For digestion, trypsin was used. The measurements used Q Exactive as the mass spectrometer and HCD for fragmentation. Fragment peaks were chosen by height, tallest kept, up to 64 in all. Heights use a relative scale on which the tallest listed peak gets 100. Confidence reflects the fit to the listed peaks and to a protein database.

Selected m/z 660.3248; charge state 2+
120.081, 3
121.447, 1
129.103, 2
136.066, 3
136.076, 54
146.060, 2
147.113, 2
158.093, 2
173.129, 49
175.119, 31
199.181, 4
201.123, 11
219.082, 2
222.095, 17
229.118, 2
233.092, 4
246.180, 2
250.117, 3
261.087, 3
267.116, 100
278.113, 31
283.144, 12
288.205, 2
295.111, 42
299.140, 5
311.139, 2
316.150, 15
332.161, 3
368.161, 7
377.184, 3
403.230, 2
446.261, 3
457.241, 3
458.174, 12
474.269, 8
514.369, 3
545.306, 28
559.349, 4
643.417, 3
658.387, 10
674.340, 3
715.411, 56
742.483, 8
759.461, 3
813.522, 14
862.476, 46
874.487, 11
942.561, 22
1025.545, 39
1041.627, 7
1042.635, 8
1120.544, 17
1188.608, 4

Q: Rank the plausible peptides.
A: MYYFGIAALDR
Confidence in the match: secure

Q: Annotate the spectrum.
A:
ion	m/z
imm. F	120.081
imm. Y	136.076
y1-NH3	158.093
y1	175.119
int LD	229.118
a2	267.116
int YF-CO	283.144
b2	295.111
int YF	311.139
int YFG	368.161
y3	403.230
y4-NH3	457.241
b3	458.174
y4	474.269
y5	545.306
y6	658.387
y7	715.411
y8	862.476
y9	1025.545
y10	1188.608
Another precursor seems to contribute: SLDMDSIIAEVK/2 at m/z 660.84, with y1 147.113, b2 201.123, y2 246.180, b3 316.150, y4 446.261, y5 559.349, y7 759.461, y8 874.487